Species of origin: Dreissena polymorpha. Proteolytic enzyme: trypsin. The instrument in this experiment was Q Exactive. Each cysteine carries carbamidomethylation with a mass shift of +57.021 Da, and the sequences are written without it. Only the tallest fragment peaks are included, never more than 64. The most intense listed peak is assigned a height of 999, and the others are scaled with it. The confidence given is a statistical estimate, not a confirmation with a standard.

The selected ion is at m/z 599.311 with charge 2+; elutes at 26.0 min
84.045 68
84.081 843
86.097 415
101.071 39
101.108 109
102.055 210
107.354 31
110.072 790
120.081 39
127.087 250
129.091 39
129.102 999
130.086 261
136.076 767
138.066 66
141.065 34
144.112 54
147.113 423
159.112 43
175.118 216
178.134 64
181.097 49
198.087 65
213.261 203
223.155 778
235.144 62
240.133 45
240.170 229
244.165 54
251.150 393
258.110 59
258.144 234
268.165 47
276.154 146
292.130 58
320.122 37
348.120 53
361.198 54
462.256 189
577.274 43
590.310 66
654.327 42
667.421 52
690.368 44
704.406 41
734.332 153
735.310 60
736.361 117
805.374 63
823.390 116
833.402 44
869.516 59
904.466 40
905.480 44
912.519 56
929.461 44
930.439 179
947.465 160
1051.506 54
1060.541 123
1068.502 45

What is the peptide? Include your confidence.
HIQEIDSVEK (99%)

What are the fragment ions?
mz,ion
147.11,y(1)
276.15,y(2)
462.26,y(4)
577.27,y(5)
690.37,y(6)
947.47,y(8)
1060.54,y(9)
251.15,b(2)
736.36,b(6)
823.39,b(7)
1051.51,b(9)
129.10,y(1)-18
130.09,y(1)-17
258.14,y(2)-18
929.46,y(8)-18
930.44,y(8)-17
361.20,b(3)-18
805.37,b(7)-18
223.16,a(2)
590.31,parent-18(2+)
258.11,int. QE
84.05,imm. E-18
84.08,imm. K-17
86.10,imm. L/I
101.07,imm. Q
101.11,imm. K
102.06,imm. E
110.07,imm. H

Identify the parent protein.
Uncharacterized protein (DPMN_064903, A0A9D4HJV7), residues 1538 to 1547 (not unique: other genes encoding it, 2).